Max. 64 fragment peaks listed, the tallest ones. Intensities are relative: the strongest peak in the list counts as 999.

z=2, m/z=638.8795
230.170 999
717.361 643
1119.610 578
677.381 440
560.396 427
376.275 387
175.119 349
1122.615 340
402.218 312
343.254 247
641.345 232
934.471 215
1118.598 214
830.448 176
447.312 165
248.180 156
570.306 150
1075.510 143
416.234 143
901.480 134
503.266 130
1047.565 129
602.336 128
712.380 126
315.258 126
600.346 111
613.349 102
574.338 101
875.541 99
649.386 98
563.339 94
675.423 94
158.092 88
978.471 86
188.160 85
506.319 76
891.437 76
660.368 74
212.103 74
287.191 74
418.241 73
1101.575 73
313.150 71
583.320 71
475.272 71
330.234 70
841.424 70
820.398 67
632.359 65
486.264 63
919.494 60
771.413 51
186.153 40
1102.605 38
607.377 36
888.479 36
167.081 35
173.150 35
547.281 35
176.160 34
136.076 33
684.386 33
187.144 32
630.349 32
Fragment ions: [(230.170, "tag ion"), (287.191, "b1"), (376.275, "y1"), (402.218, "b2"), (447.312, "y2"), (475.272, "a3"), (503.266, "b3"), (560.396, "y3"), (574.338, "a4"), (602.336, "b4"), (675.423, "y4"), (717.361, "b5"), (830.448, "b6"), (875.541, "y6"), (901.480, "b7")]
Plausible peptides: {"(+229.16)-GDTVDLAK(+229.16)": "99%"}
Modifications: a TMT 6/10/11-plex tag on the N-terminus and a TMT 6/10/11-plex tag on K8
Matched intensity: 41%
Cleavages seen: 7 of 7
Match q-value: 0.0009
Protein's organism: Homo sapiens
Probable co-eluting peptide: (+229.16)-GEPGAAEPSAC(+57.02)LEAATR, charge 3, m/z 639.32; its peaks: y1 175.119, b2 416.234, y4 418.241, y5 547.281, b4 570.306, b5 641.345, y6 660.368, b6 712.380, y7 820.398, b7 841.424, y8 891.437, y9 978.471

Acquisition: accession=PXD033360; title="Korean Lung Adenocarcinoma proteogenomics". This sample is of Homo sapiens origin. The protease here was trypsin. Peptides were fragmented with HCD and the spectra were recorded on Q Exactive.